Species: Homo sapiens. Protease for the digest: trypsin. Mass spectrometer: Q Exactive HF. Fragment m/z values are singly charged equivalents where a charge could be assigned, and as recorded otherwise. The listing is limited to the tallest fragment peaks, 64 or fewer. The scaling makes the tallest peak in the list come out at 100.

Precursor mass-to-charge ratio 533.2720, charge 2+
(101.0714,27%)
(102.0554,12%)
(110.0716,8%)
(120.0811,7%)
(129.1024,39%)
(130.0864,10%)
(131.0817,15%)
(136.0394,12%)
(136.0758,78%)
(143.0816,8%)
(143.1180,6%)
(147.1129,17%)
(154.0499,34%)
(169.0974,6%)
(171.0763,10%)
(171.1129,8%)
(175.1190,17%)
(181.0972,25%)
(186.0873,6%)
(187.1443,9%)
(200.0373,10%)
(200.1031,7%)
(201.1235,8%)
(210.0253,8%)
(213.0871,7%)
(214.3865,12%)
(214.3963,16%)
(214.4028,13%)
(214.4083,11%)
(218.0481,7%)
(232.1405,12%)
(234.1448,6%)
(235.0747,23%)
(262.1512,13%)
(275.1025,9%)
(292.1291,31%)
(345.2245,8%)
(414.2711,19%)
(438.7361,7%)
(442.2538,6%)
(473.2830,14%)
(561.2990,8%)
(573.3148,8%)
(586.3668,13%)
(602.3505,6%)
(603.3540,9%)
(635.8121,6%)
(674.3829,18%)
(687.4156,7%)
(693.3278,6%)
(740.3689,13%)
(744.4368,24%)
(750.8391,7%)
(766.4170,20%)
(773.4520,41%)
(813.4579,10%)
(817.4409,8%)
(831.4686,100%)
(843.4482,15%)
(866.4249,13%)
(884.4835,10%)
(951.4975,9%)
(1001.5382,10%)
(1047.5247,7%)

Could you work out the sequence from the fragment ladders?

The neutral mass calculated from the precursor m/z 533.2720 and charge 2+ is 1064.529 Da.

The y ladder begins at 19.018 (water plus a proton) and is read from the C-terminus:
y1 175.1190: +156.1012 = R
y2 232.1405: +57.0215 = G
y3 345.2245: +113.0840 = L/I
y4 473.2830: +128.0585 = Q
y5 586.3668: +113.0838 = L/I
y6 687.4156: +101.0488 = T
y7 744.4368: +57.0212 = G
y8 831.4686: +87.0318 = S
Between the last y ion and the whole peptide (MH+): 234.07 = a gap that fits M(+15.99) + S (order open)

Result: {234.07}SGTLQLGR, incomplete where a mass is shown. Any L could be I.

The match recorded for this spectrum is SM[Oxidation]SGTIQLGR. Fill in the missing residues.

SM[Oxidation] accounts for the 234.07 gap (calc. 234.067).
Its calculated mass is 1064.528 Da, and the precursor gives 1064.529.

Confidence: very high, 99%
Peak assignments:
175.1190	y1
232.1405	y2
345.2245	y3
473.2830	y4
586.3668	y5
687.4156	y6
744.4368	y7
831.4686	y8
235.0747	b2
813.4579	y8-H2O
171.0763	b2-CH4SO
101.0714	immonium Q